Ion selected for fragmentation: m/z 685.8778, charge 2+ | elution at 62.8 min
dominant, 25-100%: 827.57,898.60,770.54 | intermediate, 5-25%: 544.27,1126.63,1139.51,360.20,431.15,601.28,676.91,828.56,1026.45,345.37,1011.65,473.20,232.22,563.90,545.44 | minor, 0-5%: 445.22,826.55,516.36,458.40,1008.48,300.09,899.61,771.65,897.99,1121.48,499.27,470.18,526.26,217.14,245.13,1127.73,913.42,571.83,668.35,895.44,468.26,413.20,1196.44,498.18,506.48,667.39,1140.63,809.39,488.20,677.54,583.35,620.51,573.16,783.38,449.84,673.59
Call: MIDLAGPQSIIGR [99%]
PTMs: none; Theoretical neutral mass: 1369.7388 Da; Intensity explained: 88%; Bonds covered: 9 of 12; Measured neutral mass: 1369.741 Da
Identified fragments: {"y2": 232.22, "y3": 345.37, "y4": 458.40, "y5": 545.44, "y7": 770.54, "y8": 827.57, "y9": 898.60, "y10": 1011.65, "y11": 1126.63, "y11^2": 563.90, "b2": 245.13, "b3": 360.20, "b4": 473.20, "b5": 544.27, "b6": 601.28, "b8": 826.55, "b10": 1026.45, "b11": 1139.51, "b5-H2O": 526.26, "b6-H2O": 583.35, "b10-H2O": 1008.48, "a2": 217.14, "a4": 445.22, "a5": 516.36, "prec-H2O^2": 676.91, "y7 isotope": 771.65, "y8 isotope": 828.56, "y9 isotope": 899.61, "y11 isotope": 1127.73, "b11 isotope": 1140.63}

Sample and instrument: Derived from Magallana gigas. The sample: material: gill mitochondria. enzyme=trypsin. Fragmentation method: CID. Fragment tolerance: 0.5 m/z.